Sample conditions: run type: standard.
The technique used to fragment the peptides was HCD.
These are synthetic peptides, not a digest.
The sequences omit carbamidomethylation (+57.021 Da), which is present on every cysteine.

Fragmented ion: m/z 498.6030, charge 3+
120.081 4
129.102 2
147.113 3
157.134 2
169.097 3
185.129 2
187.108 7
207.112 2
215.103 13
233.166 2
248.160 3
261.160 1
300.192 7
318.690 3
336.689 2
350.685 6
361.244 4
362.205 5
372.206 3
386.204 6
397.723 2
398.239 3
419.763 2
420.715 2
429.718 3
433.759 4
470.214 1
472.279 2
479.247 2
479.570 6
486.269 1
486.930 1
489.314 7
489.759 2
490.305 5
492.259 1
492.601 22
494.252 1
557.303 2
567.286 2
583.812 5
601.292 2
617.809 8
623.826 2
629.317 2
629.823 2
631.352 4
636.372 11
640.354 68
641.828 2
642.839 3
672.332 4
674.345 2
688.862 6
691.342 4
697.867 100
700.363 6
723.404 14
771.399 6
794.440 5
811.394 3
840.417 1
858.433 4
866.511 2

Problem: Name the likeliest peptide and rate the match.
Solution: VDLRSEASFQLTK [confident, 99%]

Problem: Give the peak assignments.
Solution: 147.113 [y1 +K] | 248.160 [y2 +T] | 361.244 [y3 +L] | 636.372 [y5 +FQ] | 318.690 [y5++] | 723.404 [y6 +S] | 362.205 [y6++] | 794.440 [y7 +A] | 397.723 [y7++] | 583.812 [y10++ +RSE] | 640.354 [y11++ +L] | 697.867 [y12++ +D] | 215.103 [b2 +VD] | 700.363 [b6] | 350.685 [b6++] | 771.399 [b7 +A] | 386.204 [b7++] | 858.433 [b8 +S] | 429.718 [b8++] | 567.286 [b10++ +FQ] | 623.826 [b11++ +L] | 674.345 [b12++ +T] | 129.102 [y1-H2O] | 472.279 [y4-NH3] | 631.352 [y11-H2O++] | 688.862 [y12-H2O++] | 840.417 [b8-H2O] | 420.715 [b8-H2O++] | 494.252 [b9-H2O++] | 187.108 [a2] | 300.192 [a3] | 492.601 [precursor-H2O+++] | 486.269 [internal-LRSE] | 120.081 [imm F]

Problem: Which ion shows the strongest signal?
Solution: m/z 697.867 is identified as y12++, representing the last 12 residues (DLRSEASFQLTK), charge 2+.